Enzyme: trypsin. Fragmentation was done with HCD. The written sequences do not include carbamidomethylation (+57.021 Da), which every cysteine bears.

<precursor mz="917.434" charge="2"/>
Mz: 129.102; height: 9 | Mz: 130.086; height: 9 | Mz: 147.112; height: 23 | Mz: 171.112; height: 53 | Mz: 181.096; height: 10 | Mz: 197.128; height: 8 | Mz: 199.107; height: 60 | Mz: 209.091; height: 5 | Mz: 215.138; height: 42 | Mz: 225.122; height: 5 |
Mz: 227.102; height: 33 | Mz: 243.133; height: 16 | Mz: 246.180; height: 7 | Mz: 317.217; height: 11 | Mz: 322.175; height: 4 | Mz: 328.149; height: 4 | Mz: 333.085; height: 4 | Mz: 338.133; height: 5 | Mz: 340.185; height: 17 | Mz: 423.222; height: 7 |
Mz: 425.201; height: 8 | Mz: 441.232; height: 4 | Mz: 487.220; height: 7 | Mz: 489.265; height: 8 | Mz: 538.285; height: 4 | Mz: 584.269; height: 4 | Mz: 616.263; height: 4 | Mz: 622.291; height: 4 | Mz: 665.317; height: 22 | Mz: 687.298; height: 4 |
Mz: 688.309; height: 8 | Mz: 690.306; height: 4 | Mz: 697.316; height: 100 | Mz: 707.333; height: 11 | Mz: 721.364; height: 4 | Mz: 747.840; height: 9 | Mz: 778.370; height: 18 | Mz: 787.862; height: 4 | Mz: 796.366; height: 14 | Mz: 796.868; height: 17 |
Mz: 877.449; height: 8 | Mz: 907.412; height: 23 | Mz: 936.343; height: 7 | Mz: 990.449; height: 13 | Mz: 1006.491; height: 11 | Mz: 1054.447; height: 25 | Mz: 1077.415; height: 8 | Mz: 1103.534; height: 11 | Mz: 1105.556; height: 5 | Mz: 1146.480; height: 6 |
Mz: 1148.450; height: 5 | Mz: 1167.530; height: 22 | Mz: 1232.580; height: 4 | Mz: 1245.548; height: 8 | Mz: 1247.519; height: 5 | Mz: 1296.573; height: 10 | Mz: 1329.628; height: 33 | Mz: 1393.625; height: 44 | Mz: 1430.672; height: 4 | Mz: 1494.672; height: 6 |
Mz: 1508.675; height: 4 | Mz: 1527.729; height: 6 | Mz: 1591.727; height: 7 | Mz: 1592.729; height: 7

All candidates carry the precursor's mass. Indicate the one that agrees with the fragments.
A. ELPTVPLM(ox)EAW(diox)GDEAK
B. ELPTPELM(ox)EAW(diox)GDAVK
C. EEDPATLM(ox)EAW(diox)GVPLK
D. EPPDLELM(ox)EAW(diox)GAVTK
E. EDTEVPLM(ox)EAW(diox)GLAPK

The answer is B, ELPTPELM(ox)EAW(diox)GDAVK. Match counts for b and y ions: 10 for A, 21 for B, 1 for C, 2 for D and 1 for E.

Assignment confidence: strong, 90%
Interpreted peaks: y12++ (697.316); int(PT) (199.107); int(AV) (171.112); y12 (1393.625); a2 (215.138); int(PE) (227.102); y12-CH4SO (1329.628); y9 (1054.447); y1 (147.112); y8 (907.412); y10 (1167.530); y12-CH4SO++ (665.317); y7 (778.370); b3 (340.185); y14++ M+1 (796.868); b2 (243.133); y14++ (796.366); y9-CH4SO (990.449); y10-CH4SO (1103.534); y6 (707.333); y3 (317.217); y11 (1296.573); int(PT-H2O) (181.096); y1-H2O (129.102); y13++ (747.840); y1-NH3 (130.086); int(PTPE) (425.201); y5 (489.265); y12-H2O++ (688.309); y14 M+1 (1592.729); int(PELM(ox)) (487.220); y2 (246.180); b4-H2O (423.222); y14 (1591.727); y13 (1494.672); y14-CH4SO (1527.729); int(PE-H2O) (209.091); b2-H2O (225.122); int(PELM(ox)E) (616.263); b4 (441.232); y10++ (584.269); y6-NH3 (690.306); y11-CH4SO (1232.580); b3-H2O (322.175); y13-CH4SO (1430.672); int(PELM(ox)EA) (687.298); int(TPE) (328.149); b5 (538.285)